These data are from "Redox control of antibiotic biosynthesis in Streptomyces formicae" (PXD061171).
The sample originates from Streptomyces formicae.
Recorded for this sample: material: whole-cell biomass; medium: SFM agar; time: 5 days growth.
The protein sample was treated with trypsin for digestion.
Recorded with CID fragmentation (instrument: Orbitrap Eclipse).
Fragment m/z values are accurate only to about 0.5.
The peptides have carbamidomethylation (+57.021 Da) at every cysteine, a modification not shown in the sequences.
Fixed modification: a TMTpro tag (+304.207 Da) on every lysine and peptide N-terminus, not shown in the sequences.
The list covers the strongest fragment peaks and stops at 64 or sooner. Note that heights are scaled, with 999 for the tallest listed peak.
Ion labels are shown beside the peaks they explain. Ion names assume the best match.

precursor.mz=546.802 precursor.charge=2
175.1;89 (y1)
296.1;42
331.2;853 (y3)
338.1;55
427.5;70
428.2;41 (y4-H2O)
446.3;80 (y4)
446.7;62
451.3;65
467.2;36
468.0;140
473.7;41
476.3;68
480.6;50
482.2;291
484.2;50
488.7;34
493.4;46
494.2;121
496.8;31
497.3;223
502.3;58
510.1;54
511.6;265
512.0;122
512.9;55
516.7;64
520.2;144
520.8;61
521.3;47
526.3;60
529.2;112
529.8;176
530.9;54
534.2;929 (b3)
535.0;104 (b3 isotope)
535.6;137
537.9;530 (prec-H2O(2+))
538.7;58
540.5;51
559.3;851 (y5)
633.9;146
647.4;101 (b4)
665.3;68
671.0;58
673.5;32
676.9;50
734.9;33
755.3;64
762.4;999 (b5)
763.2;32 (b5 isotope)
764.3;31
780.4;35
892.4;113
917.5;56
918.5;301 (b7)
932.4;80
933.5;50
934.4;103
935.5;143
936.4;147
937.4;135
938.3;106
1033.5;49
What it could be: {"GGDLDGVR": "99%"}
Modified residues: only the fixed ones; Chemical formula: C39[13C]7H78N12[15N]2O16; Calculated monoisotopic mass: 1091.5896 Da; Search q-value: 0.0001; Source protein: Peptidase M14 domain-containing protein (KY5_2482, A0A291Q6T9); Measured neutral mass: 1091.589 Da; Order taken from the database: G1-D3, G6-V7